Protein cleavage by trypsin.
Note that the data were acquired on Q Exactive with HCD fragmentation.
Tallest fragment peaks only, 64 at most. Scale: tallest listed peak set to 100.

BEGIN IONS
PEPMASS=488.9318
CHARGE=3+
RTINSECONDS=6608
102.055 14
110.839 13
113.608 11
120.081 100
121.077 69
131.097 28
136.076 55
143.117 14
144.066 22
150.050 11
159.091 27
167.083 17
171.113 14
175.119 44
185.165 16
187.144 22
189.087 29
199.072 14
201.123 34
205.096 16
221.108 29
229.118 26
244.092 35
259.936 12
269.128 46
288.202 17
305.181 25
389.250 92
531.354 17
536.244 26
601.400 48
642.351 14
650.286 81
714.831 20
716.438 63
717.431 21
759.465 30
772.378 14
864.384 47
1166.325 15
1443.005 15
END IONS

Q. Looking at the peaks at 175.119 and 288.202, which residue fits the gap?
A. With a residue mass of 113.084, leucine or isoleucine (L/I) matches the gap of 113.083.

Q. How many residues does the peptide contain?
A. Length: 12 residues.

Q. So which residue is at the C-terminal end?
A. It is arginine (R).

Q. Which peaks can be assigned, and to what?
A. immonium Y at 136.08 | y1 at 175.12 | y2 at 288.20 | y3 at 389.25 | b4 at 536.24 | y5 at 601.40 | b5 at 650.29 | y6 at 716.44 | b7 at 864.38

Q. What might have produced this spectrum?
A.
1. TRYDNVDLVTIR [confident]

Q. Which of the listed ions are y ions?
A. y1, y2, y3, y5 and y6.

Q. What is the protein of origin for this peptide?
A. Isopropylmalate dehydrogenase-like domain-containing protein (LOC112292348, A9SIP7), residues 161 to 172; number of other genes with the same peptide: 1.